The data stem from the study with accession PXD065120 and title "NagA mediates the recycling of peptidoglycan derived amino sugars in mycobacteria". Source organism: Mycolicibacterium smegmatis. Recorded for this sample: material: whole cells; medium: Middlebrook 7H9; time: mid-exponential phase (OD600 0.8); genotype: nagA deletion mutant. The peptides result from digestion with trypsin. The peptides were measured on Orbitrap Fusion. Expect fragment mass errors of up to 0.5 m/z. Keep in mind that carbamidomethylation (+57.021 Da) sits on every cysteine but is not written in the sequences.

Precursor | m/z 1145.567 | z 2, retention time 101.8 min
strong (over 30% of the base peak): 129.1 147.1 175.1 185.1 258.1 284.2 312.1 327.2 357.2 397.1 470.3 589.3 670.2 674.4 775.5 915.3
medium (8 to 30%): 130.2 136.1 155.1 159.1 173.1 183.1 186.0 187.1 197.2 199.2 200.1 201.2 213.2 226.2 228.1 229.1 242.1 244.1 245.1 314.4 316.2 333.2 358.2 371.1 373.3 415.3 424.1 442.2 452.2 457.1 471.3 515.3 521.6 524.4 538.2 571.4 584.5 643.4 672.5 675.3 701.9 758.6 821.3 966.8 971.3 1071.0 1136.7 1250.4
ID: GAEVLVGNEDVEGVFTPGELMK
Confidence: high
Alternative assignments: none in contention
Mods: none
Chemical formula: C100H160N24O35S
Calculated monoisotopic mass: 2289.1199 Da
Protein: OsmC-like protein (MSMEG_2421, A0QV23)
Residues: 21-42
Species: Mycolicibacterium smegmatis
Order taken from the database: G1-A2, V6-F15, P17-M21
Identified fragments: 129.1 is b2, 147.1 is y1, 258.1 is b3, 357.2 is b4, 373.3 is y3-H2O, 442.2 is a5, 452.2 is b5-H2O, 470.3 is b5, 674.4 is y6, 675.3 is y6 isotope, 775.5 is y7, 1136.7 is precursor-H2O(2+)